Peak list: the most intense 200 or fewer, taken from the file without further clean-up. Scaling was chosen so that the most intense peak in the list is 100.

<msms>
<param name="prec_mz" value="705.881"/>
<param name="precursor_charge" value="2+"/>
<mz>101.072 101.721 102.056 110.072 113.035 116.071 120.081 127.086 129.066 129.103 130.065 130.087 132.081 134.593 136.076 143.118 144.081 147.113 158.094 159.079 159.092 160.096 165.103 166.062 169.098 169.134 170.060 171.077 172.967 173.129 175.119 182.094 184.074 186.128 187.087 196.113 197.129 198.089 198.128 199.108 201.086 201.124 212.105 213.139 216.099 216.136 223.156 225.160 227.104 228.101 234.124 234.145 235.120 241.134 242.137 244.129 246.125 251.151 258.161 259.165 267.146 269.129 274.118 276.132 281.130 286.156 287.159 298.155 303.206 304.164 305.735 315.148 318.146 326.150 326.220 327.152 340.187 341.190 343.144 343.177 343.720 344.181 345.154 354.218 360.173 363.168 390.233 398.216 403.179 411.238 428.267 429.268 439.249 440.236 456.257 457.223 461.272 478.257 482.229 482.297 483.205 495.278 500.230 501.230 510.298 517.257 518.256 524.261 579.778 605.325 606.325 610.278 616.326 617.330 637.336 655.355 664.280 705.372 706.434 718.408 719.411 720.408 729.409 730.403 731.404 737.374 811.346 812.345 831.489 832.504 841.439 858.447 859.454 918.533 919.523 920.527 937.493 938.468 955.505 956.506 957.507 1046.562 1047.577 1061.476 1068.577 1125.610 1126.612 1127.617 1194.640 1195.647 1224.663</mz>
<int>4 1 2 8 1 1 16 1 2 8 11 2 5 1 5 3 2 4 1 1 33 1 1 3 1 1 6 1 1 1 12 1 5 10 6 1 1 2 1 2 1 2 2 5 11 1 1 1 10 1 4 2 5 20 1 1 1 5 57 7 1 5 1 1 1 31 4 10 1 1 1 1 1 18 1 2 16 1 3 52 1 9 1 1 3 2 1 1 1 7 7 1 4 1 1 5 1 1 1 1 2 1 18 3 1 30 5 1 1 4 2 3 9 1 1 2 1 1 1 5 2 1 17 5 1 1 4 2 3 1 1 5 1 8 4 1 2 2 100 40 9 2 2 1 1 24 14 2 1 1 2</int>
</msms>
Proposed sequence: WVGLPELVPGGMR (99%)
PTMs: none
Explained intensity: 63%
Backbone bonds with an ion: 9 of 12
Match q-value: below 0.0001
Organism: Neurospora crassa
Neutral mass: 1409.747 Da
Order taken from the database: P9-M12
Fragment assignments: immonium E = 102.06, y1-NH3 = 158.09, immonium W = 159.09, immonium W isotope = 160.10, VP-CO internal = 169.13, y1 = 175.12, VP internal = 197.13, PE-CO internal = 199.11, PGG internal = 212.11, PE internal = 227.10, a2 = 258.16, a2 isotope = 259.17, b2 = 286.16, b2 isotope = 287.16, LPE internal = 340.19, LPE internal isotope = 341.19, PGGM internal = 343.14, b3 = 343.18, b3 isotope = 344.18, y4-NH3 = 403.18, a4 = 428.27, a4 isotope = 429.27, b4 = 456.26, y9++ = 478.26, y5-NH3 = 500.23, y5-NH3 isotope = 501.23, y5 = 517.26, y5 isotope = 518.26, y6 = 616.33, y6 isotope = 617.33, y7 = 729.41, y8 = 858.45, y8 isotope = 859.45, y9-H2O = 937.49, y9-NH3 = 938.47, y9 = 955.51, y9 isotope = 956.51, y9 2nd isotope = 957.51, y10 = 1068.58, y11 = 1125.61, y11 isotope = 1126.61, y11 2nd isotope = 1127.62, y12 = 1224.66

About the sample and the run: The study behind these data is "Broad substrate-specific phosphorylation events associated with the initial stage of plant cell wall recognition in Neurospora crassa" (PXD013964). Organism of origin: Neurospora crassa. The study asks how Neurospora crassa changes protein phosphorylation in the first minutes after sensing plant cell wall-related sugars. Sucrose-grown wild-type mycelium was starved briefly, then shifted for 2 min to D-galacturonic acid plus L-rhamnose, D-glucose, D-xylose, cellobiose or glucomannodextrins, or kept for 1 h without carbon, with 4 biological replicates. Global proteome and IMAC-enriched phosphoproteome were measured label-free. The sample: strain: FGSC 2489; genotype: wild type; medium: Vogel's salts, pre-grown on 2% sucrose; treatment: D-xylose; dose: 2 mM; time: 2 minute. Proteolysis: trypsin. Acquisition was done on Q Exactive.